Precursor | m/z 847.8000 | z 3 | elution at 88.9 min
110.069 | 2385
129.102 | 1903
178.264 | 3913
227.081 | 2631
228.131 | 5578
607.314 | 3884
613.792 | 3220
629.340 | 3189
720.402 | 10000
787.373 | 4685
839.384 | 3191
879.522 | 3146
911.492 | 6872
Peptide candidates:
1) NIIHELPPTNQVLSLHTM[Oxidation]LLNK (0.60)
2) anything else (0.40)
Precursor neutral mass: 2540.378 Da
Assigned peaks: 110.069 [imm H], 129.102 [y1-H2O], 228.131 [b2], 607.314 [b5], 629.340 [b11²⁺], 720.402 [b6], 911.492 [y16²⁺]

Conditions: Sample details: organism: Saccharomyces cerevisiae. The digestion used trypsin. MS/MS fragmentation: HCD.